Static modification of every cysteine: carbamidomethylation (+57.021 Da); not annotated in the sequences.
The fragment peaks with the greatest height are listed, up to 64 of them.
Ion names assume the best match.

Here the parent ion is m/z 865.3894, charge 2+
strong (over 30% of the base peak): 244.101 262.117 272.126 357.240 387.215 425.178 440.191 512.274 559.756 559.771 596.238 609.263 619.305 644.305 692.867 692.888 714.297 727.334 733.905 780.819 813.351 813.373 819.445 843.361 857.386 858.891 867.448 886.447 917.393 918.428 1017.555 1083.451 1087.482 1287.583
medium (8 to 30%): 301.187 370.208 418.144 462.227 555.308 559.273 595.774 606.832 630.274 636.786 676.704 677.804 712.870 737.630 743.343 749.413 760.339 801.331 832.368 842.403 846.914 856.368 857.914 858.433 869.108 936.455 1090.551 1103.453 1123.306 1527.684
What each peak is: 262.12: y2 | 425.18: y3 | 714.30: y6 | 813.37: y7 | 387.22: b4 | 644.31: b6 | 1287.58: b12-H2O
Sequences that fit:
1. LVSSPCCIVTSTYGW: strong
Chemical formula: C76H116N18O24S2
Monoisotopic mass: 1728.7851 Da
Intensity explained: 17%
Backbone bonds with an ion: 6 of 14

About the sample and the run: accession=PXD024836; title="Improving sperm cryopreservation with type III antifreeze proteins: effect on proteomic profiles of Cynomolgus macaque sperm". Sample details: organism: Macaca fascicularis; material: sperm. Enzymatic digestion was performed using trypsin. Acquisition was done on timsTOF Pro.